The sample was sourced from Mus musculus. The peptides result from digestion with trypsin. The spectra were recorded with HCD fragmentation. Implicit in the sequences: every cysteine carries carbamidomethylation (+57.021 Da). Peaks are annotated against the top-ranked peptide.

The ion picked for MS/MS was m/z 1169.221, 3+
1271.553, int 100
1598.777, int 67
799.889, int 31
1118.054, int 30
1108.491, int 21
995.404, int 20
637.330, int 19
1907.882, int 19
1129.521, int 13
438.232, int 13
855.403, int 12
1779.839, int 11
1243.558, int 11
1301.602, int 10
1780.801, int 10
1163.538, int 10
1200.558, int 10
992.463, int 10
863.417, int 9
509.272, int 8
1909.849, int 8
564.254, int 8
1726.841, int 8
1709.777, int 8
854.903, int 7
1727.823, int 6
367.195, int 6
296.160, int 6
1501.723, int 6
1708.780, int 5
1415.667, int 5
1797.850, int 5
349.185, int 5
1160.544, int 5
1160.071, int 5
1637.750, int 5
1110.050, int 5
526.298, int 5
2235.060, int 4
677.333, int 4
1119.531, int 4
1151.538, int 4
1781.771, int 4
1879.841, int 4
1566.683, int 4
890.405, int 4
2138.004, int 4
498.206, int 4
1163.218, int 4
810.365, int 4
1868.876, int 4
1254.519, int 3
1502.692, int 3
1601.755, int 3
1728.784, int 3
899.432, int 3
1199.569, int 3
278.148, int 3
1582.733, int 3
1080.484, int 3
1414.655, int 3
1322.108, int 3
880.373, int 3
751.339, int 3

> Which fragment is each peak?
278.148 is int PPT-H2O | 296.160 is int PPT | 367.195 is int PPTA | 438.232 is int PPTAA | 498.206 is b8++ | 509.272 is int PPTAAA | 564.254 is y5 | 677.333 is y6 | 751.339 is b6 | 799.889 is y14++ | 810.365 is b14-H2O++ | 854.903 is b15++ | 855.403 is y15-NH3++ | 863.417 is y7 | 880.373 is b7 | 890.405 is b16++ | 899.432 is y16++ | 992.463 is y8 | 995.404 is b8 | 1108.491 is b9 | 1118.054 is y21++ | 1129.521 is y9 | 1163.218 is precursor-H2O+++ | 1163.538 is precursor-NH3+++ | 1199.569 is y22++ | 1200.558 is y10 | 1243.558 is a10 | 1254.519 is b10-NH3 | 1271.553 is b10 | 1301.602 is y11 | 1322.108 is b24++ | 1501.723 is y13 | 1566.683 is b13 | 1598.777 is y14 | 1637.750 is b14 | 1708.780 is b15 | 1709.777 is y15-NH3 | 1726.841 is y15 | 1779.839 is b16 | 1797.850 is y16 | 1868.876 is y17 | 1907.882 is b17 | 2138.004 is y20 | 2235.060 is y21

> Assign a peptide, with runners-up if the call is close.
RSESYQEDIYPPTAAAQPSLTAHEWLSGMNR (99%)

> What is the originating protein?
Coronin-2A (Coro2a, Q8C0P5), residues 360 to 390.

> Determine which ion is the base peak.
The signal at m/z 1271.553 is annotated b10: the first 10 residues (RSESYQEDIY), charge 1+.